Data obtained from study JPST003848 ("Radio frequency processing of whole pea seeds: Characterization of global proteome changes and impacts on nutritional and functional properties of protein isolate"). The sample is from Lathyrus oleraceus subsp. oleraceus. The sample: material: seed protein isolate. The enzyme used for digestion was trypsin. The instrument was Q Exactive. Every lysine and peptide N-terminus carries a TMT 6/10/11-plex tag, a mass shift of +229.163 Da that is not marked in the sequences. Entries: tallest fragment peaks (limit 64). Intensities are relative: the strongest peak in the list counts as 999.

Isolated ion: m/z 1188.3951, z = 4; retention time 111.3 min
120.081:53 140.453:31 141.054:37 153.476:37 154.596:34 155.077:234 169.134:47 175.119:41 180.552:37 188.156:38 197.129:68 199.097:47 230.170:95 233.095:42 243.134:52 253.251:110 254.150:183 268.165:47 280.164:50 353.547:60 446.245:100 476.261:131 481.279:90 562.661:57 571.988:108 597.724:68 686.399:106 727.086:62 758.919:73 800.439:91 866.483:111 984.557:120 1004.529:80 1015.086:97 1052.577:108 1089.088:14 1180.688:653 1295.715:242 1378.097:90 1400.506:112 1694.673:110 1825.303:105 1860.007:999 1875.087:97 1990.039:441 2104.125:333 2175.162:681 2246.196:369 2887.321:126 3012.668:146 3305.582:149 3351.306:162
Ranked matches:
1) TDQIEVDKETLEMLAALGMSEIPGVVQVDPVAVQPIPFGR, strong
PTMs: only the fixed ones | Calculated mass: 4749.5379 Da | Matched intensity: 62% | Backbone bonds with an ion: 12 of 39 | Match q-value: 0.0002 | Neutral mass: 4749.551 Da | Stretches of unproven order: T1-D2, Q3-E9, T10-E12, M13-L14, L17-V28, P30-V31, A32-Q34, P35-I36, P37-G39
Interpreted peaks:
m/z 120.081: Imm-F
m/z 169.134: internal PV-CO
m/z 175.119: y1
m/z 197.129: internal PV
m/z 230.170: tag ion
m/z 243.134: internal IE
m/z 254.150: internal PGV
m/z 268.165: internal IPG
m/z 446.245: b2
m/z 476.261: y4
m/z 481.279: internal PGVVQ
m/z 686.399: y6
m/z 758.919: b9++
m/z 800.439: b10-H2O++
m/z 984.557: y9
m/z 1052.577: b14++
m/z 1180.688: y11
m/z 1295.715: y12
m/z 1860.007: b12
m/z 2104.125: b14
m/z 2175.162: b15
m/z 2246.196: b16